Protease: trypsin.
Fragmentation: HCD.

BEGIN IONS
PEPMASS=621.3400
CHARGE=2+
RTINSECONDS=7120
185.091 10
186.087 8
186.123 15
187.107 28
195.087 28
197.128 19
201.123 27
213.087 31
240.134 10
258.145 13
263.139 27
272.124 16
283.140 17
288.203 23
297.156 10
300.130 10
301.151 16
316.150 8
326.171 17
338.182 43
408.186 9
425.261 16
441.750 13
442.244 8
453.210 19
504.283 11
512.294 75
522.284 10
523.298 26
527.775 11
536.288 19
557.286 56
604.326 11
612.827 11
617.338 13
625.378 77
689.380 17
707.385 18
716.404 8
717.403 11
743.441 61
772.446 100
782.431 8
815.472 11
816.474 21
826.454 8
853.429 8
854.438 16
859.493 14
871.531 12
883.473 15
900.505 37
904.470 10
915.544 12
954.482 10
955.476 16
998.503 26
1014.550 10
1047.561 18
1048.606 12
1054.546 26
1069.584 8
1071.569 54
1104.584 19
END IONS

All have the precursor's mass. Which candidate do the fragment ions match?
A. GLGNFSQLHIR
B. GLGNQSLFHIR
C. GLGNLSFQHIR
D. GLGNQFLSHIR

Final answer: D, GLGNQFLSHIR. Matched b and y fragment ions: 7 for A, 8 for B, 7 for C and 10 for D.

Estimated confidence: 99%
Fragment matches:
ion	m/z
y2	288.20
y3	425.26
y4	512.29
y5	625.38
y6	772.45
y7	900.51
y8	1014.55
y9	1071.57
y9^2+	536.29
b9	954.48
y7-NH3	883.47
y7-H2O^2+	441.75
y7-NH3^2+	442.24
y9-NH3	1054.55
y9-NH3^2+	527.78
b5-NH3	453.21
precursor-NH3^2+	612.83
int GNQ	300.13
int LSH	338.18